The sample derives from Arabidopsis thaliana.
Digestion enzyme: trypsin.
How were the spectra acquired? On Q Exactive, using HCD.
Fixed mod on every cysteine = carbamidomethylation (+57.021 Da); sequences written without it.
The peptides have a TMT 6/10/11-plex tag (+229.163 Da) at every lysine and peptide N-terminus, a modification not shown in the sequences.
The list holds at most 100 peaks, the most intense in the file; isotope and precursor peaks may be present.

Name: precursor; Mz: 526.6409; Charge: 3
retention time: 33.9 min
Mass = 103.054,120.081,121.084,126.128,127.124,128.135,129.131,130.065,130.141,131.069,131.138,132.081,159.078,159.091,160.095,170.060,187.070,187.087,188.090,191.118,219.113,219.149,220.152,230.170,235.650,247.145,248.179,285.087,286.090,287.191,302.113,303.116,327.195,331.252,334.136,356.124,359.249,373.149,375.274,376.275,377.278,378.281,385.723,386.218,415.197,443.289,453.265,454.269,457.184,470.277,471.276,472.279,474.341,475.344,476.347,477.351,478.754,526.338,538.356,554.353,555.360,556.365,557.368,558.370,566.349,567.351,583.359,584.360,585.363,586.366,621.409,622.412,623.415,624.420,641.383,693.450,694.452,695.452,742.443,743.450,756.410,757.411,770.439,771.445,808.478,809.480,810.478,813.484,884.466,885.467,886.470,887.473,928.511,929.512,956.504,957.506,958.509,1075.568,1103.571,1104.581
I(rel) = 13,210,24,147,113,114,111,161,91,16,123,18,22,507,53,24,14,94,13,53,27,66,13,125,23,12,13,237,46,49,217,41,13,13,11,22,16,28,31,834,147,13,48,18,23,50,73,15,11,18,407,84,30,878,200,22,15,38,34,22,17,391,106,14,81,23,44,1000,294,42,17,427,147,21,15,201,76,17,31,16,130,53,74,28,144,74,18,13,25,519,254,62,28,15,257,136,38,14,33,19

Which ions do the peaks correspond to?
y1 376.275, y2 475.344, y3 622.412, y4 693.450, y5 808.478, b1 287.191, b3 471.276, b4 584.360, b5 770.439, b6 885.467, b7 956.504, b8 1103.571, y1-17 359.249, b3-18 453.265, b4-18 566.349, a4 556.365, a5 742.443, a7 928.511, internal DA-28 159.078, internal DA 187.070, internal AF-28 191.118, internal AF 219.113, internal FV-28 219.149, internal FV 247.145, internal WD 302.113, internal WDA 373.149, internal IWD 415.197, immonium F 120.081, immonium W 159.091, intact tag 230.170, reporter 126.128, reporter 127.124, reporter 128.135, reporter 129.131, reporter 130.141, reporter 131.138, immonium F iso1 121.084, immonium W iso1 160.095, internal FV-28 iso1 220.152, internal WD iso1 303.116, y1 iso1 377.278, y1 iso2 378.281, b3-18 iso1 454.269, b3 iso1 472.279, y2 iso1 476.347, y2 iso2 477.351, a4 iso1 557.368, a4 iso2 558.370, b4-18 iso1 567.351, b4 iso1 585.363, b4 iso2 586.366, y3 iso1 623.415, y3 iso2 624.420, y4 iso1 694.452, y4 iso2 695.452, a5 iso1 743.450, b5 iso1 771.445, y5 iso1 809.480, y5 iso2 810.478, b6 iso1 886.470, b6 iso2 887.473, a7 iso1 929.512, b7 iso1 957.506, b7 iso2 958.509, b8 iso1 1104.581

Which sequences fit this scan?
GPSIWDAFVK
Confidence: very high, 99%

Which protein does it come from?
Beta-glucosidase 43 (BGLU43, Q9LV34), residues 60 to 69; number of other genes with the same peptide: 8.

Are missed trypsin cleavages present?
Missed sites: 0.

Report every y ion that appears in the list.
y1, y2, y3, y4 and y5.

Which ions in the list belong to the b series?
b1, b3, b4, b5, b6, b7 and b8.